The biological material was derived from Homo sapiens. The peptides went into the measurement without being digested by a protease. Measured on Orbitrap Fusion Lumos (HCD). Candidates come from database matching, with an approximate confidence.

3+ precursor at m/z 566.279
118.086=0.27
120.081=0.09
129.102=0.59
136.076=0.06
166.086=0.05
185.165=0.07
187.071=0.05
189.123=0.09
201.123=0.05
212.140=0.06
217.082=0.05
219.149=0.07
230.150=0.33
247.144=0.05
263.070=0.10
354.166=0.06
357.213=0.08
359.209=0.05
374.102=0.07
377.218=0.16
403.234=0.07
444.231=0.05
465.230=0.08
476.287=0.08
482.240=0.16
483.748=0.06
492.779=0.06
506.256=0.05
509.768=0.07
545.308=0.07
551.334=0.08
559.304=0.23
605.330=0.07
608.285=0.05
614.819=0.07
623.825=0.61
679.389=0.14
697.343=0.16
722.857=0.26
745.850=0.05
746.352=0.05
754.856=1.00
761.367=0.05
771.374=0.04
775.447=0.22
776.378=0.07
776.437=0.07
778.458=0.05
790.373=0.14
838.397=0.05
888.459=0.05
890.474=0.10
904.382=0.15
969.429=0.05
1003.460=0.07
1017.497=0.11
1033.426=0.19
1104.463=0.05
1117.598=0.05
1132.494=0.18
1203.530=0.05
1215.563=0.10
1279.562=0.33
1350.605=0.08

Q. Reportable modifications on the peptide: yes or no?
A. Yes. To be listed: oxidation on M12.

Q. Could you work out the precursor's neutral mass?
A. 1695.815 Da = 3 × (m/z − 1.00728).

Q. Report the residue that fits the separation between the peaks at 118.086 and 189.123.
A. The interval measures 71.037 and matches alanine (A), residue mass 71.037.

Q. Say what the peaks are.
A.
118.086 y1
189.123 y2
230.150 b2
377.218 b3
476.287 b4
605.330 b5
509.768 b9++
1117.598 b10
559.304 b10++
623.825 b11++
697.343 b12++
754.856 b13++
790.373 b14++
1203.530 y11-H2O
212.140 b2-H2O
359.209 b3-H2O
614.819 b11-H2O++
745.850 b13-H2O++
187.071 int EG
219.149 int FV-CO
247.144 int FV
263.070 int M(ox)D
120.081 imm. F
746.352 b13-H2O++ isotope

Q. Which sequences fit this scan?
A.
1. TKFVEGAREVEM(ox)DAV | 99%

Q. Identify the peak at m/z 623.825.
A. The peak at m/z 623.825 comes from b11++, that is, the first 11 residues (TKFVEGAREVE), charge 2+.